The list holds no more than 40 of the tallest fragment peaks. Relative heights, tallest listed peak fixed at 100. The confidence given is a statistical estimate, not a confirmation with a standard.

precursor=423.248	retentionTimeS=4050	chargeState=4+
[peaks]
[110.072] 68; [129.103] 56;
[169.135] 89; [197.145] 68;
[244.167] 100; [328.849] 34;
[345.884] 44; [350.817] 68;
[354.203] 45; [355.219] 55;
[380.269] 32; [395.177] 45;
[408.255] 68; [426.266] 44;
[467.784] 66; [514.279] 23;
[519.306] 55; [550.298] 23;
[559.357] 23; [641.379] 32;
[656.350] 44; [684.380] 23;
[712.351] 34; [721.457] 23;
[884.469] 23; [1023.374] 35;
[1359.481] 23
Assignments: y2 +PK 244.167, y5 +HFQ 656.350, y7 +DI 884.469, b4 426.266, y1-H2O 129.103, b4-H2O 408.255, imm. H 110.072
Likeliest peptide: KSPIPVIADIHFQPK
Reliability: 0.90
Mods: none
Chemical formula: C80H128N20O20
Calculated monoisotopic mass: 1688.9614 Da
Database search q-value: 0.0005
From protein: 4-hydroxy-3-methylbut-2-en-1-yl diphosphate synthase (flavodoxin) (ispG, Q8NP12)
Position in protein: 74-88

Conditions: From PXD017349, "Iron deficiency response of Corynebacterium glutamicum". Species of origin: Corynebacterium glutamicum ATCC 13032. Enzyme used for proteolysis: trypsin. Instrument of acquisition: TripleTOF 6600.